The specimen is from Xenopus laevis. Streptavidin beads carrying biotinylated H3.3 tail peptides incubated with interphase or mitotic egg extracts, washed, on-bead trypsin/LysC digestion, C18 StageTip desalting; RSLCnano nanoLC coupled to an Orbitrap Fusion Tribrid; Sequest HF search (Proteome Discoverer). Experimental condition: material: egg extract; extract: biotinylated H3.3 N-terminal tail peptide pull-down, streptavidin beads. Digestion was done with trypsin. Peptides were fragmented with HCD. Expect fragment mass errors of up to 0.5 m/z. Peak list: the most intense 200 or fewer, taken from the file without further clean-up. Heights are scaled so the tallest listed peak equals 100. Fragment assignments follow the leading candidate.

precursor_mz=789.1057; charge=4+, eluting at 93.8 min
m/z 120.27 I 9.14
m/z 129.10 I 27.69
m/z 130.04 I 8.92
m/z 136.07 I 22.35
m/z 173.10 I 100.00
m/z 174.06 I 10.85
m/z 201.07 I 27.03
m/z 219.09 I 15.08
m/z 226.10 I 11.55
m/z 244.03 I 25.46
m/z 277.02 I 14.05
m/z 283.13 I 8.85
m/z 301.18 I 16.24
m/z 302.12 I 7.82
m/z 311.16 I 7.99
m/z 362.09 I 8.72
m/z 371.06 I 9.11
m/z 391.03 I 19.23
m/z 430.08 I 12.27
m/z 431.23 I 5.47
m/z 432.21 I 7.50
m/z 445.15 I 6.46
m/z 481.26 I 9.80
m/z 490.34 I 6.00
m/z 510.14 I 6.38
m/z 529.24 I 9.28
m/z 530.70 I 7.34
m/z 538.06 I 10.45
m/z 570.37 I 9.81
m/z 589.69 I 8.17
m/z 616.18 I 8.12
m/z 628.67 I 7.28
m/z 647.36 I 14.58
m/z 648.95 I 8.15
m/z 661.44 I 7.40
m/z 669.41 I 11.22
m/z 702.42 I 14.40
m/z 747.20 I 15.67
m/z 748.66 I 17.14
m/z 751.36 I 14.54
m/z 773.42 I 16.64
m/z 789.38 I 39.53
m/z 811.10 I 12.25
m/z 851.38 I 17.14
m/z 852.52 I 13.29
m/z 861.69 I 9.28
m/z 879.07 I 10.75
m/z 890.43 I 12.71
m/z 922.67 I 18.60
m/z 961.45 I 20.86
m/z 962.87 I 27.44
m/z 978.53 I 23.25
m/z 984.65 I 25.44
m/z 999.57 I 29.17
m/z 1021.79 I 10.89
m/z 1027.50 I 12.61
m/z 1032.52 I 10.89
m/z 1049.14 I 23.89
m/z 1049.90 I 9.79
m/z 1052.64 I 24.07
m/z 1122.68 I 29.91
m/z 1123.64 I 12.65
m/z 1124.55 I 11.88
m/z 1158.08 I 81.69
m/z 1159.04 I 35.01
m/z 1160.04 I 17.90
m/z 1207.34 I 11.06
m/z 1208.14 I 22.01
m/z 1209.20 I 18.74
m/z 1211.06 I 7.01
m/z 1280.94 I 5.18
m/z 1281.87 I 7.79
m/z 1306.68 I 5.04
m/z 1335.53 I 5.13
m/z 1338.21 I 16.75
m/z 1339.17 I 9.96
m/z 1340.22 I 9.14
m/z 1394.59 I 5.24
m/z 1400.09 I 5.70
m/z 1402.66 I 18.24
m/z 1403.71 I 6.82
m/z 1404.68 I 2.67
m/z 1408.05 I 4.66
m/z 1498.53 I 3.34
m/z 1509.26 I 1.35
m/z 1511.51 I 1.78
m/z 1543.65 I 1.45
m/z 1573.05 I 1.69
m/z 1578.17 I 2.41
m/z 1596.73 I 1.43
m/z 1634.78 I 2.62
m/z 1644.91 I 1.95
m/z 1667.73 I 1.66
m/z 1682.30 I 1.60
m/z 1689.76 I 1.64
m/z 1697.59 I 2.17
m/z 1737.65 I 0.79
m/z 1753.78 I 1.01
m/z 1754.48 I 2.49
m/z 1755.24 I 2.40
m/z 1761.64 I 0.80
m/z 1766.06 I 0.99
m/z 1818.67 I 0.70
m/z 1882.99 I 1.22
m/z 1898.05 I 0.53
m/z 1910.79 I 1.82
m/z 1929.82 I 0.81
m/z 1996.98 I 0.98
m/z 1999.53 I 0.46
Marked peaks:
- 244.03: y2
- 301.18: y3
- 430.08: y4
- 529.24: y5
- 747.20: y7
- 647.36: y12²⁺
- 879.07: y17²⁺
- 201.07: b2
- 1052.64: b19²⁺
- 129.10: y1-H2O
- 226.10: y2-H2O
- 283.13: y3-H2O
- 1032.52: y10-H2O
- 1394.59: y26-H2O²⁺
- 890.43: b8-H2O
- 173.10: a2
- 1027.50: a9
- 120.27: F immonium
Best match: TVM(+15.99)ENFVAFVDKCCAADDKEACFAVEGPK
Assignment confidence: confident, 99%
Theoretical neutral mass: 3152.3963 Da
Matched intensity: 27%
Backbone bonds with an ion: 9 of 28
Protein match: Albumin (ALB, P02769)
Residues: 569-597
Taxon: Bos taurus
Measured neutral mass: 3152.394 Da
Residues the ladder does not order: T1-V2, M3-K12, C13-D17, D18-K19, E20-C22, F23-A24, P28-K29